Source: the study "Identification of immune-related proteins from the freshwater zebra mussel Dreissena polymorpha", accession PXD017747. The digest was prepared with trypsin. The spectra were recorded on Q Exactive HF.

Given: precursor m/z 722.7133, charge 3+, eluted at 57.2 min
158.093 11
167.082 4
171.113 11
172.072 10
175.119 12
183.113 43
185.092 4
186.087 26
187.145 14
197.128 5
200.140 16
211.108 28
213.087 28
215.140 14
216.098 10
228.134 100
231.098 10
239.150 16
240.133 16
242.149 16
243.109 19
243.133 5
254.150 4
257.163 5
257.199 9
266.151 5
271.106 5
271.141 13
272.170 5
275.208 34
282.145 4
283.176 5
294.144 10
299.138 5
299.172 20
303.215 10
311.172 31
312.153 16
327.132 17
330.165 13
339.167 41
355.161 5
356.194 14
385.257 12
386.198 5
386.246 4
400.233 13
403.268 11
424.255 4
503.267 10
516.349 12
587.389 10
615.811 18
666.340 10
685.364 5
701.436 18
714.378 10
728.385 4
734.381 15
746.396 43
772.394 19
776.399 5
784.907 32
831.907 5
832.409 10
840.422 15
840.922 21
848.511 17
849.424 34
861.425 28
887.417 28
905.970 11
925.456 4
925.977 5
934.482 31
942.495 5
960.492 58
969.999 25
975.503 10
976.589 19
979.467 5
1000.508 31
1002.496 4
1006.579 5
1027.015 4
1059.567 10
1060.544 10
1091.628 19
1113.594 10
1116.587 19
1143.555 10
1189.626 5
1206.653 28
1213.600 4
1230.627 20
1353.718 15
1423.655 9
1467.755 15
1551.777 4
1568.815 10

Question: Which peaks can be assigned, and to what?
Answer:
158.093 → internal-NA-CO
171.113 → internal-GI
186.087 → internal-NA
200.140 → a2
211.108 → b2-NH3
213.087 → internal-ET-H2O
215.140 → internal-IE-CO
216.098 → internal-TN
228.134 → b2
231.098 → internal-ET
242.149 → internal-LQ
243.109 → internal-NAG
243.133 → internal-IE
257.163 → internal-QK
257.199 → y2-H2O
275.208 → y2
282.145 → b3-NH3
299.172 → b3
339.167 → b4-NH3
356.194 → b4
385.257 → y3-H2O
386.246 → y3-NH3
403.268 → y3
516.349 → y4
587.389 → y5
701.436 → y6
734.381 → y12++
776.399 → y13-NH3++
784.907 → y13++
840.422 → y14-H2O++
840.922 → y14-NH3++
848.511 → y7
849.424 → y14++
905.970 → y15++
925.977 → y16-NH3++
934.482 → y16++
960.492 → b9
969.999 → y17++
976.589 → y8
1027.015 → y18++
1091.628 → y9
1189.626 → y10-NH3
1206.653 → y10
1353.718 → y11
1467.755 → y12
1551.777 → y13-NH3
1568.815 → y13

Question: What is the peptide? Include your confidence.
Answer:
1. LNAGIETNFDDKFNALQKK: 99%

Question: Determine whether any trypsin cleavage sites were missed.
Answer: 2, after K12 and K18.